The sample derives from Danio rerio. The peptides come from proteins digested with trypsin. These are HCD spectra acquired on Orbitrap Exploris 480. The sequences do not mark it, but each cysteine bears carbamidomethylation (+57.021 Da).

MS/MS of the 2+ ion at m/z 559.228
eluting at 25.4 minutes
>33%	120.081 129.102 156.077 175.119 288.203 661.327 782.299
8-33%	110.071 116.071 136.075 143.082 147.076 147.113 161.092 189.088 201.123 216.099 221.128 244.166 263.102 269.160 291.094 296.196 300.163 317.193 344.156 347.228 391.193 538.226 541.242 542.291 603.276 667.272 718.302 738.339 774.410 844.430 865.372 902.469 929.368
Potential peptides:
#1 STFDEM(+15.99)SER | secure, 99%
PTMs: oxidation on M6; Share of listed intensity explained: 37%; Bond coverage: 6 of 8; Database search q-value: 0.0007; Cleavage: one end was not made by the enzyme; Order not fixed by the main ion series: S1-T2, S7-E8
Peak assignments: 175.119: y1 +R, 391.193: y3 +SE, 538.226: y4 +M(+15.99), 667.272: y5 +E, 782.299: y6 +D, 929.368: y7 +F, 189.088: b2 +ST, 603.276: y5-CH4SO, 718.302: y6-CH4SO, 865.372: y7-CH4SO, 161.092: a2, 120.081: imm(F)